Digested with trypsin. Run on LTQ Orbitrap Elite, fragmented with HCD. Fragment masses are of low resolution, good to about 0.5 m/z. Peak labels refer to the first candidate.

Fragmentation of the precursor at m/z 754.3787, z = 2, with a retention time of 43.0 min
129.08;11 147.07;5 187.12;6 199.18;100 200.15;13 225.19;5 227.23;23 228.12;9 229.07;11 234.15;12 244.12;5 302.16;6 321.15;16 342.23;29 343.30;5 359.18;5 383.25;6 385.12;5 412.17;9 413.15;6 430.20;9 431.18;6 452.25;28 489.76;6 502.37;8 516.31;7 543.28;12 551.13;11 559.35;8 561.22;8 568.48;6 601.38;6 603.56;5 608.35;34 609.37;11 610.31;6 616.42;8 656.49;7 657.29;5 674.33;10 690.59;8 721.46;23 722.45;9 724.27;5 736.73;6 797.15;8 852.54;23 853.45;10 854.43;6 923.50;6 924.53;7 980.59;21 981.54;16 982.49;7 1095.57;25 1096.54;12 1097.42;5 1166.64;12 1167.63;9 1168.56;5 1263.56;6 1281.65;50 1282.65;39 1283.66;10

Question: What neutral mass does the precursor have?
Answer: It comes to 1506.743 Da, via (m/z − 1.00728) × 2.

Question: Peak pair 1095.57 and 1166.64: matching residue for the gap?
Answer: Gap of 71.07 observed, consistent with residue mass 71.04 for alanine (A).

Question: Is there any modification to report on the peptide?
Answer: No, none to report.

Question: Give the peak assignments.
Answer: {"y(1)+ +K": 147.07, "y(2)+ +S": 234.15, "y(3)+ +S": 321.15, "y(4)+ +M": 452.25, "y(6)+ +GV": 608.35, "y(7)+ +L": 721.46, "y(8)+ +M": 852.54, "y(9)+ +A": 923.50, "y(10)+ +G": 980.59, "y(11)+ +D": 1095.57, "y(12)+ +A": 1166.64, "y(13)+ +D": 1281.65, "b(2)+ +LI": 227.23, "b(3)+ +D": 342.23, "b(7)+": 656.49, "y(1)-H2O+": 129.08, "y(13)-H2O+": 1263.56, "a(2)+": 199.18, "y(6)+ isotope": 609.37, "y(7)+ isotope": 722.45, "y(8)+ isotope": 853.45, "y(10)+ isotope": 981.54, "y(11)+ isotope": 1096.54, "y(12)+ isotope": 1167.63, "y(13)+ isotope": 1282.65}

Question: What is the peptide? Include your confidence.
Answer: {"LIDADGAMLGVMSSK": "99%"}

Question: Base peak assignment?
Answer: The peak at m/z 199.18 is the ion a(2)+, which here means the first 2 residues (LI), charge 1+, minus CO.